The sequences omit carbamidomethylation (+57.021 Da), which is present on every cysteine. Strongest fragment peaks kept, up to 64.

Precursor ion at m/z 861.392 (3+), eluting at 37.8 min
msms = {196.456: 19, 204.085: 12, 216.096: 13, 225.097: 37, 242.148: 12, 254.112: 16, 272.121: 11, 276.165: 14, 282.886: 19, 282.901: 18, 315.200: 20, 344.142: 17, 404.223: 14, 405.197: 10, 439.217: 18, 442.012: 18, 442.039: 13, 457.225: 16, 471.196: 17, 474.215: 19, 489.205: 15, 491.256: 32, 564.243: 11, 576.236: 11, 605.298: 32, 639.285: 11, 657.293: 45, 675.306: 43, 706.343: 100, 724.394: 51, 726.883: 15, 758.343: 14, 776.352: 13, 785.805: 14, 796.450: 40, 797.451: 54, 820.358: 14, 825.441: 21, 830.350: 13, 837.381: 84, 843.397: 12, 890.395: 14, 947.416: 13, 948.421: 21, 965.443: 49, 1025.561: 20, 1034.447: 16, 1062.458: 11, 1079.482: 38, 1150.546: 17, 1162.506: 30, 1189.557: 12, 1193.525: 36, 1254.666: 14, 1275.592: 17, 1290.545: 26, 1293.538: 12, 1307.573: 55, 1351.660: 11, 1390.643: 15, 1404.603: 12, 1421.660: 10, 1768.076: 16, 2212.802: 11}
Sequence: HSTYSVTNGSQLNNNQMTNSQTR
Probability: 0.99
Mods: none | Molecular formula: C102H164N36O41S | Calculated monoisotopic mass: 2581.1575 Da | Precursor neutral mass: 2581.154 Da | Order not shown by the fragments: H1-S2, T3-Y4, T22-R23
Labelled peaks:
| m/z | ion |
|---|---|
| 216.096 | int TN |
| 225.097 | b2 |
| 242.148 | int QL |
| 276.165 | y2 |
| 404.223 | y3 |
| 471.196 | b4-H2O |
| 474.215 | b9++ |
| 489.205 | b4 |
| 491.256 | y4 |
| 576.236 | b5 |
| 605.298 | y5 |
| 657.293 | b6-H2O |
| 675.306 | b6 |
| 706.343 | y6 |
| 758.343 | b7-H2O |
| 776.352 | b7 |
| 820.358 | y7-NH3 |
| 837.381 | y7 |
| 890.395 | b8 |
| 947.416 | b9 |
| 948.421 | y8-NH3 |
| 965.443 | y8 |
| 1034.447 | b10 |
| 1062.458 | y9-NH3 |
| 1079.482 | y9 |
| 1162.506 | b11 |
| 1193.525 | y10 |
| 1275.592 | b12 |
| 1290.545 | y11-NH3 |
| 1307.573 | y11 |

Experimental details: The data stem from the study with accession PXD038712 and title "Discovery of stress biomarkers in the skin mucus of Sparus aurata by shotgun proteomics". Species of origin: Sparus aurata. Conditions of this sample: material: skin mucus; treatment: hypoxia. Digestion: trypsin. Note that the instrument was Q Exactive.